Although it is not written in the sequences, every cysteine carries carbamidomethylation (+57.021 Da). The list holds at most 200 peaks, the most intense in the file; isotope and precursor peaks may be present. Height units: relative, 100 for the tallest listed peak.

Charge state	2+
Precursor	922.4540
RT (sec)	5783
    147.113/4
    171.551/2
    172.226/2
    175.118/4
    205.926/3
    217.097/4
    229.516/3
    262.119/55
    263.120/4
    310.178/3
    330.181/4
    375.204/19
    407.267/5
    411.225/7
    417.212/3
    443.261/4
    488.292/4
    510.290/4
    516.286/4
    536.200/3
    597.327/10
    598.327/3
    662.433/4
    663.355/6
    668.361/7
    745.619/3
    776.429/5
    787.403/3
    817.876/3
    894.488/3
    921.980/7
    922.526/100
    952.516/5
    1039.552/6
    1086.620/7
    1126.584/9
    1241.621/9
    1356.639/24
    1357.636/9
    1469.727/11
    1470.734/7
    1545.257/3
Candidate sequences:
1. FNLIDDSSGNLASVTYK [99%]
Modifications: none; Theoretical neutral mass: 1842.9000 Da; Error: -3.5 ppm; Matched intensity: 52%; Bond coverage: 13 of 16; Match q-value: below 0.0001; Residues the ladder does not order: F1-N2, G9-L11
Peak assignments: 147.113 (y1); 262.119 (b2); 263.120 (b2 13C); 310.178 (y2); 375.204 (b3); 411.225 (y3); 488.292 (b4); 510.290 (y4); 597.327 (y5); 598.327 (y5 13C); 668.361 (y6); 952.516 (y9); 1039.552 (y10); 1126.584 (y11); 1241.621 (y12); 1356.639 (y13); 1357.636 (y13 13C); 1469.727 (y14); 1470.734 (y14 13C)

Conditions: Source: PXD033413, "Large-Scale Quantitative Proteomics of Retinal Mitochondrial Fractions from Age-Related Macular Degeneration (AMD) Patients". The sample analysed here came from Homo sapiens. Label-free quantitative proteomics of organelle (mitochondria)-enriched fractions of retinal pigment epithelium from human donor eyes, comparing donors without AMD (Minnesota Grading System stage 1) with donors with early AMD (stage 2). The aim is to find dysregulation of the RPE mitochondrial proteome during the transition from healthy aging to early AMD. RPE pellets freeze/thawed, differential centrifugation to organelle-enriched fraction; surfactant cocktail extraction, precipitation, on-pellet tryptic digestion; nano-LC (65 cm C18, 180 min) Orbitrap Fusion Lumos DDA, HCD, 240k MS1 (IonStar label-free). The sample: material: retinal pigment epithelium, organelle-enriched fraction; clinical group: early AMD (Minnesota Grading System stage 2). Proteins were cut into peptides with trypsin. Spectrometer: Orbitrap Fusion Lumos.